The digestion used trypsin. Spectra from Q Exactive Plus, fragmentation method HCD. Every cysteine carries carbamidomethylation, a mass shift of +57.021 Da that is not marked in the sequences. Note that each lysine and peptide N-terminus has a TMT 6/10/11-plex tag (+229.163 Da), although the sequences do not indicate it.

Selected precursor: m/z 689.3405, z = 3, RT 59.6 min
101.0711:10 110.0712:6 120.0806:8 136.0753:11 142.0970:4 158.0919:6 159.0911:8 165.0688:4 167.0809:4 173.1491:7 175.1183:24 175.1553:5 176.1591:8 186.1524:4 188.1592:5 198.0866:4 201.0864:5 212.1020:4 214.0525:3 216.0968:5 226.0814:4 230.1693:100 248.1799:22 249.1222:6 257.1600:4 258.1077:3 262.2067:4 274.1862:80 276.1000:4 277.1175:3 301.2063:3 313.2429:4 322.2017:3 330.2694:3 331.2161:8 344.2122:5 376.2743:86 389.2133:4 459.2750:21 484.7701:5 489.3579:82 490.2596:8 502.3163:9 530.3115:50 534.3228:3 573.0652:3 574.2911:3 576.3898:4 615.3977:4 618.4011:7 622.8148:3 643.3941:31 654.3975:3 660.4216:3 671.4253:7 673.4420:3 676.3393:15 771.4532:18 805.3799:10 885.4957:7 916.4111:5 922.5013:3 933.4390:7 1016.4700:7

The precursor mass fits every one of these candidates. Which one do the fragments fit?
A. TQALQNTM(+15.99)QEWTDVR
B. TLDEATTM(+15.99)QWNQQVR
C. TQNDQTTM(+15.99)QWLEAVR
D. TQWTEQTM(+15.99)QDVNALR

A; TQALQNTM(+15.99)QEWTDVR. The b and y ions that match come to 13 for A, 4 for B, 4 for C and 3 for D.

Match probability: 99%
Peak identities: y1 (175.1183) | y2 (274.1862) | y3 (389.2133) | y4 (490.2596) | y5 (676.3393) | y6 (805.3799) | y7 (933.4390) | b1 (331.2161) | b2 (459.2750) | b3 (530.3115) | b4 (643.3941) | b5 (771.4532) | b6 (885.4957) | y1-NH3 (158.0919) | y2-NH3 (257.1600) | y7-NH3 (916.4111) | y8-CH4SO (1016.4700) | a3 (502.3163) | a4 (615.3977) | imm Q (101.0711) | imm W (159.0911) | tag ion (230.1693)